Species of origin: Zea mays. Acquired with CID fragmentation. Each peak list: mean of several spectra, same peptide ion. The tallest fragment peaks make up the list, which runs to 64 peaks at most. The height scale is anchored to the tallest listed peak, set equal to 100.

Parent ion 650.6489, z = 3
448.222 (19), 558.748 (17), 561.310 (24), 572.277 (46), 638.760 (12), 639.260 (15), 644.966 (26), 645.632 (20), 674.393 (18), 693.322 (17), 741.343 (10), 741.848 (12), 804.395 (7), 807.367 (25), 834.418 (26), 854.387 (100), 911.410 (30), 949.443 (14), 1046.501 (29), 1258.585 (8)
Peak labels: 448.222 y(3) | 558.748 b(11)²⁺ | 561.310 y(4) | 572.277 y(9)²⁺ | 638.760 b(12)²⁺ | 639.260 b(12)²⁺ M+1 | 644.966 precursor-NH3³⁺ | 674.393 y(5) | 693.322 b(6) | 741.343 y(13)²⁺ | 741.848 y(13)²⁺ M+1 | 807.367 b(8) | 834.418 y(6) | 854.387 y(15)²⁺ | 911.410 y(16)²⁺ | 949.443 y(7) | 1046.501 y(8)
Leading candidate: KNPESHGGPPDC(+57.02)ILLC(+57.02)R (confident)
Modified residues: carbamidomethylation on C12 and carbamidomethylation on C16 | Molecular formula: C81H132N26O26S2 | Calculated mass: 1948.9248 Da | Cleavages seen: 11 of 16 | Order not fixed by the main ion series: P3-E4, S5-H6, L15-R17